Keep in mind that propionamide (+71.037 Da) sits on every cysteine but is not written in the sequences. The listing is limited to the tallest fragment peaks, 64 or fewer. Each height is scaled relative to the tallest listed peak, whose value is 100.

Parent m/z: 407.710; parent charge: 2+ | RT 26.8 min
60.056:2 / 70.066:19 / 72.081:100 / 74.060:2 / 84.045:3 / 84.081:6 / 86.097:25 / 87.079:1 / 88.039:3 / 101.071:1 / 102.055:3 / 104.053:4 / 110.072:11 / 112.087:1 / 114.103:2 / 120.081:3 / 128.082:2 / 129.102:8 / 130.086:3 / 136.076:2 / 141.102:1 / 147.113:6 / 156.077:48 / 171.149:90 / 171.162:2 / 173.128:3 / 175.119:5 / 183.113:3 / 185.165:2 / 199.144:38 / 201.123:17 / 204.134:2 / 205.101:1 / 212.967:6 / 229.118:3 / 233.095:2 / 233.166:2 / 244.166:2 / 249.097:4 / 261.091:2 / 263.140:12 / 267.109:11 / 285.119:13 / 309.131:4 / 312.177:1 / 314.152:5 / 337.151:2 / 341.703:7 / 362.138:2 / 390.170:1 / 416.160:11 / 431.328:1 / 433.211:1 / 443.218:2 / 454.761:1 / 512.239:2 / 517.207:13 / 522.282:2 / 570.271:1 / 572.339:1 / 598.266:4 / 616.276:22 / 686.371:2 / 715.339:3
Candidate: VVVTMEH, 99%
Modified residues: none
Monoisotopic mass: 813.4055 Da
Explained intensity: 71%
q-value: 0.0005
Precursor neutral mass: 813.405 Da
Peak annotations: 72.081 (V immonium) | 74.060 (T immonium) | 84.045 (E-H2O immonium) | 102.055 (E immonium) | 104.053 (M immonium) | 110.072 (H immonium) | 156.077 (y1) | 171.149 (a2) | 173.128 (internal VT-CO) | 183.113 (internal VT-H2O) | 199.144 (b2) | 201.123 (internal VT) | 205.101 (internal TM-CO) | 233.095 (internal TM) | 261.091 (internal ME) | 267.109 (y2-H2O) | 285.119 (y2) | 362.138 (internal TME) | 416.160 (y3) | 517.207 (y4) | 598.266 (y5-H2O) | 616.276 (y5) | 715.339 (y6)

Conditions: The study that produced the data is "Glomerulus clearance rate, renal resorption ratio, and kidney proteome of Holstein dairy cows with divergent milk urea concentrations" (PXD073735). Taxon: Bos taurus. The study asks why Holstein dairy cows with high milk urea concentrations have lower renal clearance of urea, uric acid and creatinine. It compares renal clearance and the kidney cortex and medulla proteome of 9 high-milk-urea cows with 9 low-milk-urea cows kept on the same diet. Sample details: strain: German Holstein; material: kidney cortex and medulla; medium: total mixed ration, 15% crude protein. Protease: trypsin. The data come from Q Exactive HF.